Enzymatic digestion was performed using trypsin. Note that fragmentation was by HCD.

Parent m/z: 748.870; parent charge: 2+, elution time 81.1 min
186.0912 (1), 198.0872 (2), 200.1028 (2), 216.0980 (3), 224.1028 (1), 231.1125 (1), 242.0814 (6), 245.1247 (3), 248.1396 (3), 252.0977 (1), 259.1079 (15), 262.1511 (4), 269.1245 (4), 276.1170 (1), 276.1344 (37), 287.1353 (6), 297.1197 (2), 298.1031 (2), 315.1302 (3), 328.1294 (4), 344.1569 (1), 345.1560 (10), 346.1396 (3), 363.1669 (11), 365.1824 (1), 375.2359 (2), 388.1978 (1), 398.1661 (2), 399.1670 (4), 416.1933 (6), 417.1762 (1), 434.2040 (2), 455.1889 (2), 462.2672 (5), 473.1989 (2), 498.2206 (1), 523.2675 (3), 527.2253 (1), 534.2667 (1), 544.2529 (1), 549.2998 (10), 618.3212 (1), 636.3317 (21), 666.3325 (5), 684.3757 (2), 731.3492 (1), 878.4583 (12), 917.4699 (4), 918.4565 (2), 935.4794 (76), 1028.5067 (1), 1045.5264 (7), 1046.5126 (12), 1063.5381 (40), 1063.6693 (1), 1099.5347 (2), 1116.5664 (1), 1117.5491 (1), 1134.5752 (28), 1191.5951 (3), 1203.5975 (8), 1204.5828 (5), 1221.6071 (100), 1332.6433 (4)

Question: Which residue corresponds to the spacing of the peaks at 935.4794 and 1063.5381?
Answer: The residue matching the gap of 128.0587 is glutamine (Q), residue mass 128.0586.

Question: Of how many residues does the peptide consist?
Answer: 14 residues in total.

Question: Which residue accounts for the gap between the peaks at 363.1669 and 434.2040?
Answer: Difference 71.0371, in line with alanine (A) (residue mass 71.0371).

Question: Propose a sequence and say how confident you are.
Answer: FQSAQGELSSSLSR
Reliability: very strong

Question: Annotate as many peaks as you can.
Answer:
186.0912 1 unassigned
198.0872 2 QS-H2O internal
200.1028 2 AQ internal
216.0980 3 QS internal
224.1028 1 unassigned
231.1125 1 unassigned
242.0814 6 unassigned
245.1247 3 y2-NH3
248.1396 3 a2
252.0977 1 unassigned
259.1079 15 b2-NH3
262.1511 4 y2
269.1245 4 QSA-H2O internal
276.1170 1 unassigned
276.1344 37 b2
287.1353 6 QSA internal
297.1197 2 QGE-H2O internal
298.1031 2 unassigned
315.1302 3 QGE internal
328.1294 4 unassigned
344.1569 1 SAQG internal
345.1560 10 b3-H2O
346.1396 3 b3-NH3
363.1669 11 b3
365.1824 1 unassigned
375.2359 2 y3
388.1978 1 unassigned
398.1661 2 unassigned
399.1670 4 unassigned
416.1933 6 b4-H2O
417.1762 1 b4-NH3
434.2040 2 b4
455.1889 2 unassigned
462.2672 5 y4
473.1989 2 unassigned
498.2206 1 unassigned
523.2675 3 y10-H2O(2+)
527.2253 1 unassigned
534.2667 1 unassigned
544.2529 1 b5-H2O
549.2998 10 y5
618.3212 1 y6-H2O
636.3317 21 y6
666.3325 5 y13-H2O(2+)
684.3757 2 unassigned
731.3492 1 unassigned
878.4583 12 y8
917.4699 4 y9-H2O
918.4565 2 y9-NH3
935.4794 76 y9
1028.5067 1 unassigned
1045.5264 7 y10-H2O
1046.5126 12 y10-NH3
1063.5381 40 y10
1063.6693 1 unassigned
1099.5347 2 unassigned
1116.5664 1 y11-H2O
1117.5491 1 y11-NH3
1134.5752 28 y11
1191.5951 3 unassigned
1203.5975 8 y12-H2O
1204.5828 5 y12-NH3
1221.6071 100 y12
1332.6433 4 y13-NH3

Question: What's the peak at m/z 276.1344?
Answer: The peak at m/z 276.1344 is the ion b2, which here means the first 2 residues (FQ), charge 1+.

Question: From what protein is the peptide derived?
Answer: LemA family protein (CT1790.1, Q4W537), residues 98 to 111.

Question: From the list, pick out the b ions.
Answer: b2, b3 and b4.